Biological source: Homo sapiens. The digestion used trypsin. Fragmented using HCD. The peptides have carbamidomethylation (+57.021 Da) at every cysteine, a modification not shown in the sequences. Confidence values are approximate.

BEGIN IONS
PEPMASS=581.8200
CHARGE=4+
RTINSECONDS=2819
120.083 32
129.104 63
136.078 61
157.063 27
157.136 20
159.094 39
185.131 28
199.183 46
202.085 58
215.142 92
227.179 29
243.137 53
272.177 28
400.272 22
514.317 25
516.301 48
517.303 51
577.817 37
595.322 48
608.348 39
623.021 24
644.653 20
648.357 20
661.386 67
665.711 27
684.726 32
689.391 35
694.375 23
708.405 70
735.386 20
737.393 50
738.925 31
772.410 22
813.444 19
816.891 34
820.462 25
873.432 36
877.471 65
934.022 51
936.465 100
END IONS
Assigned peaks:
400.272  y3 +PRK
514.317  y4 +N
661.386  y5 +F
689.391  y10²⁺
738.925  y11²⁺ +V
820.462  y12²⁺ +Y
877.471  y13²⁺ +N
934.022  y14²⁺ +I
623.021  y14³⁺
665.711  y15³⁺ +K
684.726  y16³⁺ +G
708.405  y17³⁺ +A
202.085  b2 +SN
694.375  b12²⁺
129.104  y1-H2O
120.083  immonium F
136.078  immonium Y
First choice: SNAGKINYVFRHYIFNPRK, confident
Modified residues: none
Elemental formula: C108H162N32O26
Error: +7.3 ppm
Explained intensity: 44%
Protein: UDP-glucose:glycoprotein glucosyltransferase 1 (UGGT1, Q9NYU2)
Position in protein: 218-236
Protein's organism: Homo sapiens